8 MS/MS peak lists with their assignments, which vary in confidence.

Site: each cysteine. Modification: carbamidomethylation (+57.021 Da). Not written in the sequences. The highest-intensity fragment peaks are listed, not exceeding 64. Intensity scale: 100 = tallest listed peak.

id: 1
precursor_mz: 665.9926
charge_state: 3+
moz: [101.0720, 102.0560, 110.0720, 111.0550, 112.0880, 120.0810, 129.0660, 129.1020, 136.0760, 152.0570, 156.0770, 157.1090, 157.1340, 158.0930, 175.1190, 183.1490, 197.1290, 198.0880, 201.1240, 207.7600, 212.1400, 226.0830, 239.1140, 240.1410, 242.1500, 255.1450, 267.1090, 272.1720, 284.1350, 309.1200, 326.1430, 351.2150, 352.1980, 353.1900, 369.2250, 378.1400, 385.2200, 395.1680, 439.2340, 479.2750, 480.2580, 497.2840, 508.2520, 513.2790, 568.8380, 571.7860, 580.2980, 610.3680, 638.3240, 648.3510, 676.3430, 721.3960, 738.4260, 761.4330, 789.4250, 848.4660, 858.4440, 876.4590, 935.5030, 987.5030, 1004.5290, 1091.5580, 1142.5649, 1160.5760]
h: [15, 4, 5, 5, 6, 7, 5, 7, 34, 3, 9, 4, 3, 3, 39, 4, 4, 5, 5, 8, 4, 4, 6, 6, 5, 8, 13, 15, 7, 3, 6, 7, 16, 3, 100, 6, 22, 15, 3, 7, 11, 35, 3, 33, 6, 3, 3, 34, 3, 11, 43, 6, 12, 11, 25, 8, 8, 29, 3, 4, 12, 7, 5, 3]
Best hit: RIDQYLSSS(ph)QQIQPPR (confidence 50%); or RIDQYLSS(ph)SQQIQPPR (confidence 45%)
The peaks do not settle the modification site.
Species: Neurospora crassa
Identified fragments under the best match:
m/z 369.2250: y3
m/z 676.3430: b5
m/z 175.1190: y1
m/z 497.2840: y4
m/z 610.3680: y5
m/z 136.0760: imm. Y
m/z 513.2790: b4
m/z 876.4590: b7
m/z 789.4250: b6
m/z 385.2200: b3
m/z 352.1980: y3-NH3
m/z 101.0720: imm. Q
m/z 272.1720: y2
m/z 738.4260: y6
m/z 761.4330: a6
m/z 480.2580: y4-NH3
m/z 648.3510: a5
m/z 848.4660: a7
m/z 858.4440: b7-H2O
m/z 255.1450: y2-NH3
m/z 351.2150: y3-H2O
m/z 479.2750: y4-H2O
m/z 721.3960: y6-NH3
m/z 112.0880: imm. R-NH3
m/z 242.1500: internal-QI
m/z 201.1240: internal-LS
m/z 157.1090: y1-H2O
m/z 1160.5760: b10-H3PO4
m/z 935.5030: y8-H3PO4
m/z 158.0930: y1-NH3

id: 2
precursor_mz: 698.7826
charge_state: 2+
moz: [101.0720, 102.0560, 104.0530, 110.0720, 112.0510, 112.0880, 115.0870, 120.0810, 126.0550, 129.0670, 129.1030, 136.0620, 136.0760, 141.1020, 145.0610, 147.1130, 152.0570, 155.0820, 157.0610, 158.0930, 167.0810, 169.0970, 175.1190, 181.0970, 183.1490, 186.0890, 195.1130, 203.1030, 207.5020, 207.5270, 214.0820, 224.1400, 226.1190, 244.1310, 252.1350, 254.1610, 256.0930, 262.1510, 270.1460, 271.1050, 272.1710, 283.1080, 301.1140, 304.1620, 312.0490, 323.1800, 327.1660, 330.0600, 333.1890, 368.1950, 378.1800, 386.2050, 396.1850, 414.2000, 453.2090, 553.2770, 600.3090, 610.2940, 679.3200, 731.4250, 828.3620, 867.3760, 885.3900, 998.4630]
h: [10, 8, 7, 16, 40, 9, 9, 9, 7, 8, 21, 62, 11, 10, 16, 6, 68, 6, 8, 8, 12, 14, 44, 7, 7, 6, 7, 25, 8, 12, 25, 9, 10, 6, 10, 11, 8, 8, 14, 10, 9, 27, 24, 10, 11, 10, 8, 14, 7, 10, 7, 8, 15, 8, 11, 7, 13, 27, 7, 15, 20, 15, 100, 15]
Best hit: SGS(ph)SLGMSGGYASR (confidence 60%); or SGSS(ph)LGMSGGYASR (confidence 35%)
The peaks do not settle the modification site.
Species: Neurospora crassa
Identified fragments under the best match:
m/z 885.3900: y9
m/z 175.1190: y1
m/z 610.2940: y6
m/z 214.0820: b3-H3PO4
m/z 301.1140: b4-H3PO4
m/z 828.3620: y8
m/z 145.0610: b2
m/z 998.4630: y10
m/z 867.3760: y9-H2O
m/z 136.0760: imm. Y
m/z 112.0880: imm. R-NH3
m/z 262.1510: y2
m/z 414.2000: b5-H3PO4
m/z 158.0930: y1-NH3
m/z 553.2770: y5
m/z 104.0530: imm. M
m/z 679.3200: y7-H2O
m/z 333.1890: y3

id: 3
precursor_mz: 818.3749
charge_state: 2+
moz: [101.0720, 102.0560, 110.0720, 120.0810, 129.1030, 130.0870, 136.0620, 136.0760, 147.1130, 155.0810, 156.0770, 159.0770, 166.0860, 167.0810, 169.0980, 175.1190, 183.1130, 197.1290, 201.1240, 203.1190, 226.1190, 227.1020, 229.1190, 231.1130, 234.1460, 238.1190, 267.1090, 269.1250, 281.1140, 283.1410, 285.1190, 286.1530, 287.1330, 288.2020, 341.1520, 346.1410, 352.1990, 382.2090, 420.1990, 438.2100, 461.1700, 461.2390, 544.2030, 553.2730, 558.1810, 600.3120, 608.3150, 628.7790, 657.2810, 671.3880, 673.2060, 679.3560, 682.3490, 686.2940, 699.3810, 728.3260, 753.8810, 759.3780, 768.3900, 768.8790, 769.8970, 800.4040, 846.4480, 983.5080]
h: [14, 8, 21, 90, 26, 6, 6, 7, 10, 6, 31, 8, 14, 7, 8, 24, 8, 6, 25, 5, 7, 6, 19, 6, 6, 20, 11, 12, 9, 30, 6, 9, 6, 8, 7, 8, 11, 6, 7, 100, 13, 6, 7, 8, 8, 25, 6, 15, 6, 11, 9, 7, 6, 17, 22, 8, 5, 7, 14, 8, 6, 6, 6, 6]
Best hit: AT(ph)TFDDILAGIPGQH (confidence 60%); or ATT(ph)FDDILAGIPGQH (confidence 30%)
The peaks do not settle the modification site.
Species: Neurospora crassa
Identified fragments under the best match:
m/z 438.2100: y4
m/z 120.0810: imm. F
m/z 156.0770: y1
m/z 283.1410: internal-PGQ
m/z 110.0720: imm. H
m/z 101.0720: imm. Q
m/z 267.1090: y2-NH3
m/z 420.1990: y4-H2O
m/z 679.3560: y7
m/z 155.0810: b2-H3PO4
m/z 608.3150: y6

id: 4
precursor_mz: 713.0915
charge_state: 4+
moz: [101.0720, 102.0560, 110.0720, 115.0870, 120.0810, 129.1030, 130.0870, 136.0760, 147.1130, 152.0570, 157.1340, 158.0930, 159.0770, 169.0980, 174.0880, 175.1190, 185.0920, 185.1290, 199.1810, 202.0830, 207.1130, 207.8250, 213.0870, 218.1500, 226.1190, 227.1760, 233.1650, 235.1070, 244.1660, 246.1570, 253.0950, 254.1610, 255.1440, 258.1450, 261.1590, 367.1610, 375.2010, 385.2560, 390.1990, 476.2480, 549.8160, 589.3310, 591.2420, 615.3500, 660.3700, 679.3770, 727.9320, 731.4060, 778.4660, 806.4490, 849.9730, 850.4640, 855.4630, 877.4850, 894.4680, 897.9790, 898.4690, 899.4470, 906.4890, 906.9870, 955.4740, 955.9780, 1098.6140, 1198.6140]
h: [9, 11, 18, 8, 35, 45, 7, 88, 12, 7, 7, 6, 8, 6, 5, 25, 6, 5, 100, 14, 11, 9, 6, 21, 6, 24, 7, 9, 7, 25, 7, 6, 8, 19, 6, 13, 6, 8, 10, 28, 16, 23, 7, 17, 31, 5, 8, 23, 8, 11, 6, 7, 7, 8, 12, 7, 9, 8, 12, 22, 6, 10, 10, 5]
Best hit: ADSGKYFT(ph)EPTKPGPDLAYAAITEAR (confidence 30%); or ADSGKYFTEPT(ph)KPGPDLAYAAITEAR (confidence 20%); or ADS(ph)GKYFTEPTKPGPDLAYAAITEAR (confidence 20%); or ADSGKY(ph)FTEPTKPGPDLAYAAITEAR (confidence 15%)
The peaks do not settle the modification site.
Species: Neurospora crassa
Identified fragments under the best match:
m/z 136.0760: imm. Y
m/z 120.0810: imm. F
m/z 660.3700: y6
m/z 476.2480: y4
m/z 175.1190: y1
m/z 246.1570: y2
m/z 589.3310: y5
m/z 731.4060: y7
m/z 367.1610: internal-PGPD
m/z 894.4680: y8
m/z 102.0560: imm. E
m/z 159.0770: a2
m/z 158.0930: y1-NH3
m/z 375.2010: y3

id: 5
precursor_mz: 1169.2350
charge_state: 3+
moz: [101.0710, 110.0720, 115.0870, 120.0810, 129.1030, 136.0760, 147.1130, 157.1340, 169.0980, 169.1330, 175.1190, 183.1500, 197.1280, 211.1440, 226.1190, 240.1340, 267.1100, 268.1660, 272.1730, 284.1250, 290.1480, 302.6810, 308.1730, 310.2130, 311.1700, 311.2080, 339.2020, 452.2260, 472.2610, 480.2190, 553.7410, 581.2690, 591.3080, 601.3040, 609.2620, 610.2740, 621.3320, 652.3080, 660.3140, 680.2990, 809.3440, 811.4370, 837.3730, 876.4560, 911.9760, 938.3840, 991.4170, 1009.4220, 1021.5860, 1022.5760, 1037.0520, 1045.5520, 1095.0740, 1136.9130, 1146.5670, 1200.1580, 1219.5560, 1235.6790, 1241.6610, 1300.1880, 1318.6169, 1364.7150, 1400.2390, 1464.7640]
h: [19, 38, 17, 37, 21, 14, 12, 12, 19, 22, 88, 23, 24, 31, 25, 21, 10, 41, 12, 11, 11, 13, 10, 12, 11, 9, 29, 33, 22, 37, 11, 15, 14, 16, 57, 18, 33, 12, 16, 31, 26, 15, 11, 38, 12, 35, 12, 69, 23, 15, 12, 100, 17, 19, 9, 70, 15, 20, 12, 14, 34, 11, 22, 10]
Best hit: GDLGHEAEEAPLVPVAAPAAAAEPAASRVS(ph)STLDR (confidence 50%); or GDLGHEAEEAPLVPVAAPAAAAEPAAS(ph)RVSSTLDR (confidence 35%)
The peaks do not settle the modification site.
Species: Neurospora crassa
Identified fragments under the best match:
m/z 1045.5520: y22-H3PO4^2+
m/z 175.1190: y1
m/z 1200.1580: y25-H3PO4^2+
m/z 1009.4220: b10
m/z 609.2620: b6
m/z 268.1660: internal-PVA
m/z 876.4560: y18-H3PO4^2+
m/z 110.0720: imm. H
m/z 480.2190: b5
m/z 938.3840: b9
m/z 1318.6169: b13
m/z 621.3320: y12-H3PO4^2+
m/z 452.2260: a5
m/z 211.1440: internal-PL
m/z 680.2990: b7
m/z 339.2020: internal-PVAA
m/z 809.3440: b8
m/z 197.1280: internal-VP
m/z 183.1500: internal-PL-CO
m/z 1400.2390: y29-H3PO4^2+
m/z 169.1330: internal-VP-CO
m/z 240.1340: internal-AAP
m/z 1235.6790: y26-H3PO4^2+
m/z 169.0980: internal-AP
m/z 581.2690: a6
m/z 1219.5560: b12
m/z 1300.1880: y27-H3PO4^2+
m/z 591.3080: y5
m/z 652.3080: a7
m/z 310.2130: internal-PLV
m/z 911.9760: y19-H3PO4^2+
m/z 1241.6610: y12-H3PO4
m/z 991.4170: b10-H2O
m/z 553.7410: b11^2+
m/z 311.1700: internal-AAPA
m/z 290.1480: y2
m/z 1364.7150: y28-H3PO4^2+
m/z 308.1730: internal-LGH
m/z 1464.7640: y30-H3PO4^2+
m/z 267.1100: internal-HE

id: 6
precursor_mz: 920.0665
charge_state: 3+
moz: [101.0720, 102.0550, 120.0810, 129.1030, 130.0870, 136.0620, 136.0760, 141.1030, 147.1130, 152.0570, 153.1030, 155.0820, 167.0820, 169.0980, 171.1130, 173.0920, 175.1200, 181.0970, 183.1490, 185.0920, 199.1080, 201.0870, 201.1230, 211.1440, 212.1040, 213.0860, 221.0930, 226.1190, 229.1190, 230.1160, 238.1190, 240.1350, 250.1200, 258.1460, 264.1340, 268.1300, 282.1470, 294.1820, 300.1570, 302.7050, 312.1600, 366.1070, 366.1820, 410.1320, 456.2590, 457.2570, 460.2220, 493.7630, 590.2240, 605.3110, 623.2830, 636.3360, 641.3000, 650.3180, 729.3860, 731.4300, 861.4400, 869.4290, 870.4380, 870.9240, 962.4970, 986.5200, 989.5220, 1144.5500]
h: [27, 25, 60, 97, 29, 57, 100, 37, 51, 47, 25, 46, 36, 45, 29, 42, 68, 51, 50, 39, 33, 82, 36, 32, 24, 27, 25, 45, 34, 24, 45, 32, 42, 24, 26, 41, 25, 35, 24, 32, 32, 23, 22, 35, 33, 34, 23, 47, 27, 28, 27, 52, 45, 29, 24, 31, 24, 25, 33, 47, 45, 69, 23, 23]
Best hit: LDT(ph)PTMPST(ph)PLLDDDPDQLEKEK (confidence 80%); or LDT(ph)PTMPS(ph)TPLLDDDPDQLEKEK (confidence 5%)
The peaks do not settle the modification site.
Species: Neurospora crassa
Identified fragments under the best match:
m/z 129.1030: y1-H2O
m/z 986.5200: y8
m/z 147.1130: y1
m/z 493.7630: y8^2+
m/z 641.3000: b6-H3PO4
m/z 201.1230: a2
m/z 410.1320: b3
m/z 229.1190: b2
m/z 312.1600: b3-H3PO4
m/z 130.0870: y1-NH3
m/z 590.2240: b5-H2O
m/z 101.0720: imm. Q
m/z 102.0550: imm. E
m/z 869.4290: y15-H3PO4^2+
m/z 258.1460: y2-H2O

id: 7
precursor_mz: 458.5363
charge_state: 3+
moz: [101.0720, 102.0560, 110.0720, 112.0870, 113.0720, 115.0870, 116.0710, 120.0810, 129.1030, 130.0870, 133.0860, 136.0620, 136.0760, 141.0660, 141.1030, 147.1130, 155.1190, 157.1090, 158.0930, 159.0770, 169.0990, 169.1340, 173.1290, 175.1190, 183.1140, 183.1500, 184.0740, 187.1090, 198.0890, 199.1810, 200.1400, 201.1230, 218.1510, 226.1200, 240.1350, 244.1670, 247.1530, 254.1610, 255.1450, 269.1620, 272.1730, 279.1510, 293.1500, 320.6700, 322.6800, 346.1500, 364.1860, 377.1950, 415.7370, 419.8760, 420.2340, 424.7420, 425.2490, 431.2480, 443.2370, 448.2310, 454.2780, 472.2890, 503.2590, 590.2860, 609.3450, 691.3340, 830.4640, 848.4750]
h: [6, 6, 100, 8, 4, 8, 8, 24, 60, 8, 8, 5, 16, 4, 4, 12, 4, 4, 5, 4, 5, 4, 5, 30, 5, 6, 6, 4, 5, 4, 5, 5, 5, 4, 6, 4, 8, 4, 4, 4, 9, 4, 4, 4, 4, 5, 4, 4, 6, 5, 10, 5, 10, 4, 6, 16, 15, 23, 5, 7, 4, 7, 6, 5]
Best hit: RSGFHTSAS(ph)TSR (confidence 35%); or RSGFHTSASTS(ph)R (confidence 20%); or RSGFHTS(ph)ASTSR (confidence 20%); or RSGFHTSAST(ph)SR (confidence 10%)
The peaks do not settle the modification site.
Species: Neurospora crassa
Identified fragments under the best match:
m/z 110.0720: imm. H
m/z 175.1190: y1
m/z 120.0810: imm. F
m/z 448.2310: b4
m/z 420.2340: a4
m/z 112.0870: imm. R-NH3
m/z 590.2860: y6-H3PO4
m/z 691.3340: y7-H3PO4
m/z 158.0930: y1-NH3
m/z 503.2590: y5-H3PO4
m/z 157.1090: y1-H2O
m/z 293.1500: b5^2+

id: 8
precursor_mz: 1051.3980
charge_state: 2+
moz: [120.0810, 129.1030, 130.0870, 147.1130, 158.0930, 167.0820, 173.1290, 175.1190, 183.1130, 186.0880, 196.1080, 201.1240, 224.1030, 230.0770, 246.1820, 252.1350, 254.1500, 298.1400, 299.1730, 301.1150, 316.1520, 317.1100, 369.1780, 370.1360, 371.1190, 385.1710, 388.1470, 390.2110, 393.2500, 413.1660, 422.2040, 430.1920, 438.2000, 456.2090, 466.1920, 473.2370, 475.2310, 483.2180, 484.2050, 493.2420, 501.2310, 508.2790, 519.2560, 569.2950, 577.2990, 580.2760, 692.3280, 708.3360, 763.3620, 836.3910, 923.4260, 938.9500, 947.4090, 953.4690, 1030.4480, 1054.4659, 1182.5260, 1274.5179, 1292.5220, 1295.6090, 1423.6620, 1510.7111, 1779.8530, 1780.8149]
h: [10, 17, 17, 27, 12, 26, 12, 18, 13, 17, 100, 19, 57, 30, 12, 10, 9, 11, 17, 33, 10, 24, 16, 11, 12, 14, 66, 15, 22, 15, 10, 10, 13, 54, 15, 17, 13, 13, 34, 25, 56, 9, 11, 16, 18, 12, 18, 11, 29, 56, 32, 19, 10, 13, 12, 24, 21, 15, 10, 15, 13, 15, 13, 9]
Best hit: LSDNAIDETS(ph)DADS(ph)DFVK (confidence 80%); or LSDNAIDET(ph)SDADS(ph)DFVK (confidence 20%)
The peaks do not settle the modification site.
Species: Neurospora crassa
Identified fragments under the best match:
m/z 388.1470: internal-SDNA
m/z 501.2310: b5
m/z 484.2050: b5-NH3
m/z 301.1150: internal-DNA
m/z 763.3620: y7-H3PO4
m/z 147.1130: y1
m/z 317.1100: internal-SDN
m/z 393.2500: y3
m/z 201.1240: b2
m/z 692.3280: y6-H3PO4
m/z 577.2990: y5-H3PO4
m/z 130.0870: y1-NH3
m/z 473.2370: a5
m/z 129.1030: y1-H2O
m/z 299.1730: internal-NAI
m/z 413.1660: b4-NH3
m/z 483.2180: b5-H2O
m/z 183.1130: b2-H2O
m/z 173.1290: a2
m/z 246.1820: y2
m/z 298.1400: b3-H2O
m/z 430.1920: b4
m/z 316.1520: b3
m/z 120.0810: imm. F
m/z 508.2790: y4

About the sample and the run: Organism of origin: Neurospora crassa. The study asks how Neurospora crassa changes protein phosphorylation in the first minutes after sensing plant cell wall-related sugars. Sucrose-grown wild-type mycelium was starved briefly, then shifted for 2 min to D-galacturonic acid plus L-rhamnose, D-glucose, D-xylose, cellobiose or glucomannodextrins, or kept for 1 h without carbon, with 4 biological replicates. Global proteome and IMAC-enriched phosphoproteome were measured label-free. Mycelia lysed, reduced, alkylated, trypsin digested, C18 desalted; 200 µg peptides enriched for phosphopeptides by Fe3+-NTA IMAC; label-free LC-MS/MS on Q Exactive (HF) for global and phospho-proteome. The protein sample was treated with trypsin for digestion.